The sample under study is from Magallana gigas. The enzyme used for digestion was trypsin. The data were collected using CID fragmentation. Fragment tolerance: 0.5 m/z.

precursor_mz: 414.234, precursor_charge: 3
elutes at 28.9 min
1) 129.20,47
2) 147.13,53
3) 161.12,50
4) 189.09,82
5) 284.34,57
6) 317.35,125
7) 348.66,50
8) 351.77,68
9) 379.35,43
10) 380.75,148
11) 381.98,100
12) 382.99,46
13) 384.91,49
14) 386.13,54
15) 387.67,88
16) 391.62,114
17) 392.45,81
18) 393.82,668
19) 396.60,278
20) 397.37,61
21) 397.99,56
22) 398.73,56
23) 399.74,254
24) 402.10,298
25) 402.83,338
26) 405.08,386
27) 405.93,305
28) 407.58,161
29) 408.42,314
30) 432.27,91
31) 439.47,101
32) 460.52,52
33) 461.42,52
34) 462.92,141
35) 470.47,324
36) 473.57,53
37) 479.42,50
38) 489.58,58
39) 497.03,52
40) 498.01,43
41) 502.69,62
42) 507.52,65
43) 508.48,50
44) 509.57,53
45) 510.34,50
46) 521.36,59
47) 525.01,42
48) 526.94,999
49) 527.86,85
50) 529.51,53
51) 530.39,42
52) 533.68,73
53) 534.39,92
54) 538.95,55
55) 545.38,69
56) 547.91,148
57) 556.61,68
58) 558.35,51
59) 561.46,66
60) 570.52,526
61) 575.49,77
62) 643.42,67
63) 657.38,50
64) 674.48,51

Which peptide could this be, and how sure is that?
TSLHKELDGIK
How sure: very high

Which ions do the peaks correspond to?
mz,ion
147.13,y1
317.35,y3
432.27,y4
545.38,y5
674.48,y6
402.10,y7(2+)
470.47,y8(2+)
526.94,y9(2+)
570.52,y10(2+)
380.75,y10(3+)
189.09,b2
439.47,b4
405.08,b7(2+)
462.92,b8(2+)
547.91,b10(2+)
161.12,a2
408.42,precursor-H2O(3+)